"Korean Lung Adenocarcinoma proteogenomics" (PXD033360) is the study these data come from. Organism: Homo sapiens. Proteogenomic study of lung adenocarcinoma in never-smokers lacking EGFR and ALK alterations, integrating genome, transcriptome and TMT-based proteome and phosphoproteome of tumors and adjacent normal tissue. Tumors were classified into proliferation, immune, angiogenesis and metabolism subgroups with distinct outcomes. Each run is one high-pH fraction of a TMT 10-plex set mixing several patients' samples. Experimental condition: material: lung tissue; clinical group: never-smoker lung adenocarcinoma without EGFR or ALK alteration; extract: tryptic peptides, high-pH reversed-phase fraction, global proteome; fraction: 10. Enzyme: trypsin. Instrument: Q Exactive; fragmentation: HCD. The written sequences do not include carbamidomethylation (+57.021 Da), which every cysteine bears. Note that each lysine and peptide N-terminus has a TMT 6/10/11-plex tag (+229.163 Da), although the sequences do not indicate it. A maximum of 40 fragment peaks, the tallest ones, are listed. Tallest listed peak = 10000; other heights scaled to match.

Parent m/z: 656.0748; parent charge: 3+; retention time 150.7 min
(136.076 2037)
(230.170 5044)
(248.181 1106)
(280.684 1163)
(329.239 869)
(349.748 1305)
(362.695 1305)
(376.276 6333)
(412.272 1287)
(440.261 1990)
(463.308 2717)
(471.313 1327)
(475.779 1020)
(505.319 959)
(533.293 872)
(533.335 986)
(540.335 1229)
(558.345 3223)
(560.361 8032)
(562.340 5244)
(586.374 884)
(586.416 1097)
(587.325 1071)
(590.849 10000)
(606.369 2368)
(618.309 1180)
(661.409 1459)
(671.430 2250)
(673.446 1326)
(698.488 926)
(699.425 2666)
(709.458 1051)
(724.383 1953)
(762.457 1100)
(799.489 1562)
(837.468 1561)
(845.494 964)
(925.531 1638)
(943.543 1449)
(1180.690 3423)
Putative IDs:
1. RIQVPIEDILPSK [0.99]
Calculated monoisotopic mass: 1965.2028 Da | Mass error: -0.1 ppm | Matched intensity: 47% | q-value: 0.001 | Organism: Homo sapiens | Precursor neutral mass: 1965.203 Da | Order not shown by the fragments: R1-P5, I6-E7
Annotated peaks: {"376.276": "y1", "463.308": "y2", "560.361": "y3", "280.684": "y3^2", "673.446": "y4", "412.272": "b5^2", "533.335": "b7^2", "1180.690": "b8", "590.849": "b8^2", "709.458": "b4-17", "230.170": "cleaved tag"}